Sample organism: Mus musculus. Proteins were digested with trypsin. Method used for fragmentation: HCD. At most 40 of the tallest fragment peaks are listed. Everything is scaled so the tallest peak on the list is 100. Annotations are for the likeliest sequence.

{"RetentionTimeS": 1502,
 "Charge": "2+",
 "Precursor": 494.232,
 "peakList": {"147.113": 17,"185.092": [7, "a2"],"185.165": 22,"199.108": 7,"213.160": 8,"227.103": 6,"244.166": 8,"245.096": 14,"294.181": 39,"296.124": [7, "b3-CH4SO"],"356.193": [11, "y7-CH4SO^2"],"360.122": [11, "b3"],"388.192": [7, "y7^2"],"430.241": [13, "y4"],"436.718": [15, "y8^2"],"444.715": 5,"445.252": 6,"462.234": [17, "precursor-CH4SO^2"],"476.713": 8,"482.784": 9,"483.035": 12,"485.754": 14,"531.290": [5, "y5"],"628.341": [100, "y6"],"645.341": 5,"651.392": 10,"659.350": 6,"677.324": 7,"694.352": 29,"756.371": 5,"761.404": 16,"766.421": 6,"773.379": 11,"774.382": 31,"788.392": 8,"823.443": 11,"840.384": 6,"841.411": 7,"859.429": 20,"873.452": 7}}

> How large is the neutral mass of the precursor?
986.449 Da; that is (m/z − 1.00728) times 2.

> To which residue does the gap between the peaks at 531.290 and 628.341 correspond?
Gap of 97.051 observed, consistent with residue mass 97.053 for proline (P).

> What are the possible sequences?
DPM(ox)PTPASR
Estimated probability: 0.99
Competing matches: none
Probable second peptide in the scan: KAEHLDFK, 2+, precursor 494.27. Ions: y1 147.113, y2 294.181, y5 659.350, b6 694.352, y6 788.392, y7 859.429